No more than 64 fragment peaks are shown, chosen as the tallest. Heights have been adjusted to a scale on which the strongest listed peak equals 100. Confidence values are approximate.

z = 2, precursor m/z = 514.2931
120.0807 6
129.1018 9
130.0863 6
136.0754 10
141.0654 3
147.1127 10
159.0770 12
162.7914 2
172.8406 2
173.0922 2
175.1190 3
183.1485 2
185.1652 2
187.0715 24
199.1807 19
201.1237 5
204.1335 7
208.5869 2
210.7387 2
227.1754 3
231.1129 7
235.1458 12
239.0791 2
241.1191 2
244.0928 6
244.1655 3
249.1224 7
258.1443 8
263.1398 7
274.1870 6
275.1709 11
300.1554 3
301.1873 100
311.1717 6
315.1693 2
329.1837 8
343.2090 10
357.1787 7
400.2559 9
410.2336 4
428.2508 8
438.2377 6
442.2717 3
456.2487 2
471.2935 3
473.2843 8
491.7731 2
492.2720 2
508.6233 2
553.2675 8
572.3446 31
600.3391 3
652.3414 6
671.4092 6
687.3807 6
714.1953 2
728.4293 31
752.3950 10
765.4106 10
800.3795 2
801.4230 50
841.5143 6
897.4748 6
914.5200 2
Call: GELGVTAVPGK [0.99]
Formula: C45H78N12O15; Calculated mass: 1026.5710 Da; Mass error: +0.7 ppm; Intensity explained: 54%; Backbone bonds with an ion: 9 of 10; Observed mass: 1026.572 Da; Residues the ladder does not order: G1-E2
Annotation:
129.1018  y1-H2O
130.0863  y1-NH3
147.1127  y1
159.0770  a2
173.0922  int TA
187.0715  b2
201.1237  int VT
204.1335  y2
258.1443  int GVT
300.1554  b3
301.1873  y3
329.1837  a4
357.1787  b4
400.2559  y4
428.2508  a5
438.2377  b5-H2O
456.2487  b5
471.2935  y5
572.3446  y6
671.4092  y7
728.4293  y8
841.5143  y9

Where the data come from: Species listed for the study: Spodoptera frugiperda and Trichoplusia ni. Sample details: strain: High Five; material: cells; extract: tryptic peptides, high pH reversed-phase prefractionated; method: MaxQuant Andromeda peak list, HCD FTMS. The proteins were cleaved with trypsin. The peak lists were processed by MaxQuant, which moves fragments of known charge to their 1+ m/z.